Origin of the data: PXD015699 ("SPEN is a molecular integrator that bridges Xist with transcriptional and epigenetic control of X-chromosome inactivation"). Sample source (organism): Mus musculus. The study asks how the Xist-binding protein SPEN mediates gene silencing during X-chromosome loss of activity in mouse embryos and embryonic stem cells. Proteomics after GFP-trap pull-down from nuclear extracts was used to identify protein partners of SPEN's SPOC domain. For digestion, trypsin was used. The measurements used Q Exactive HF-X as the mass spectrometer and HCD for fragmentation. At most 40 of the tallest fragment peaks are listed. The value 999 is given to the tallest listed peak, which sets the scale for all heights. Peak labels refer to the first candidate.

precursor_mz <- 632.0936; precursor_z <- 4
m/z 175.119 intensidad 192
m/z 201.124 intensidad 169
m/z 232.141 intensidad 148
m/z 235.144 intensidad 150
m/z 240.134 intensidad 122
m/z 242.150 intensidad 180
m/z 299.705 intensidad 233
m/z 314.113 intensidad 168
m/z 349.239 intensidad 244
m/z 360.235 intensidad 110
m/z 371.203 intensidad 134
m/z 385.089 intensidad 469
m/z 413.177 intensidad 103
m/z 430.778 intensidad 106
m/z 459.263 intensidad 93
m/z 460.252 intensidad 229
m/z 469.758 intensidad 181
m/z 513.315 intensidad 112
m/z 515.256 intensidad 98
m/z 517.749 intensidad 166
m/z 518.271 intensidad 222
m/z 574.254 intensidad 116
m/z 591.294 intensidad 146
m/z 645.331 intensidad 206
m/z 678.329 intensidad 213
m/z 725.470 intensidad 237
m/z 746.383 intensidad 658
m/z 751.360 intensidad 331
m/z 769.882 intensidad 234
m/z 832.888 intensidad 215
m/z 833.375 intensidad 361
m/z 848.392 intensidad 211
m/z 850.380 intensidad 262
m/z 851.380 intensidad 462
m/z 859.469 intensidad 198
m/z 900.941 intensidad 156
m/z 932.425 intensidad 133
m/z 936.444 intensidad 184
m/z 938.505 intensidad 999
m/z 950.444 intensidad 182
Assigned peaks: 175.119: y1, 371.203: internal NQK, 459.263: y4, 469.758: y9(2+), 513.315: b4, 645.331: y6, 725.470: b6, 769.882: y14(2+), 900.941: y16(2+), 938.505: y9
Putative IDs:
1. RKEVIVYVDDNQKPPVGEGLNR (90%)
Precursor mass error: +2.2 ppm
Matched intensity: 28%
Bond coverage: 7 of 21
Source protein: Nuclear pore complex protein Nup98-Nup96 (Nup98, Q6PFD9)
Protein positions: 796-817
Precursor neutral mass: 2524.345 Da
Order not fixed by the main ion series: R1-V4, I5-V6, Y7-V8, D9-K13, P14-V16, G17-E18, G19-N21